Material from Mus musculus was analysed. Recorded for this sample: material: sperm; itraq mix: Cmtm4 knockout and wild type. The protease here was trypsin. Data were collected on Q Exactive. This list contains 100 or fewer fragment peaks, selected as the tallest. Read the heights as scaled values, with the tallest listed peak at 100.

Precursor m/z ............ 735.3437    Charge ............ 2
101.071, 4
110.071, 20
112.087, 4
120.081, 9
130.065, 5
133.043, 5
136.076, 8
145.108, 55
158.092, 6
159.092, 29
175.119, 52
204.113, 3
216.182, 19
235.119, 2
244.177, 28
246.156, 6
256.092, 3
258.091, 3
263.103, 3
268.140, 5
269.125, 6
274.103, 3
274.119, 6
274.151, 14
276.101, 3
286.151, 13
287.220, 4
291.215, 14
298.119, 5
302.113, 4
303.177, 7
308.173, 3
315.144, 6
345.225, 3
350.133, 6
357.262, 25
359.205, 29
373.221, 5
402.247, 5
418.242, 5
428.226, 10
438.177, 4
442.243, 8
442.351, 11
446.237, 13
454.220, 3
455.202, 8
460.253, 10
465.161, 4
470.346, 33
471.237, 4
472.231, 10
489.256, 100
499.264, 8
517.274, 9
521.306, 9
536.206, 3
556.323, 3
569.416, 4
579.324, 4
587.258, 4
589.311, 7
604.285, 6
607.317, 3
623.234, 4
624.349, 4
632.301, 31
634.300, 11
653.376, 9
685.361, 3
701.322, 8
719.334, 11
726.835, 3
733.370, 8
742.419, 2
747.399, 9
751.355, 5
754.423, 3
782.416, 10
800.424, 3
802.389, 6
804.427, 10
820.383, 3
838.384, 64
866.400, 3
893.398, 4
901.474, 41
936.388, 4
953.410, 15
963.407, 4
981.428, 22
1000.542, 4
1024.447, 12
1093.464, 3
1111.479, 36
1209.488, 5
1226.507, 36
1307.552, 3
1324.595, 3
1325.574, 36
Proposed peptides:
1. [iTRAQ4plex]-VDSADSFDWQR (99%)
Chemical formula: C61[13C]3H92N17[15N]O22; Monoisotopic mass: 1468.6705 Da; Precursor error: +1.6 ppm; Matched intensity: 62%; Backbone bonds with an ion: 10 of 10; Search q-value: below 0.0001; Species: Mus musculus; Precursor neutral mass: 1468.673 Da; Order not fixed by the main ion series: none
Peak identities: 489.256: y3, 838.384: y6, 145.108: cleaved tag, 175.119: y1, 1111.479: y9, 1226.507: y10, 632.301: b5, 359.205: b2, 159.092: W immonium, 244.177: b1, 981.428: b8, 216.182: a1, 953.410: y7, 446.237: b3, 286.151: y2-NH3, 1024.447: y8, 719.334: b6, 472.231: y3-NH3, 428.226: b3-H2O, 517.274: b4, 120.081: F immonium, 499.264: b4-H2O, 701.322: b6-H2O, 303.177: y2, 274.119: DW-CO internal, 350.133: DSF internal, 158.092: y1-NH3, 604.285: y4, 315.144: WQ internal, 751.355: y5, 418.242: a3, 1209.488: y10-NH3, 302.113: DW internal, 465.161: DSFD internal, 936.388: y7-NH3, 112.087: R-NH3 immonium, 101.071: Q immonium, 587.258: y4-NH3, 1093.464: y9-H2O, 866.400: b7, 263.103: FD internal, 256.092: DSA-H2O internal, 274.103: DSA internal, 726.835: parent-NH3++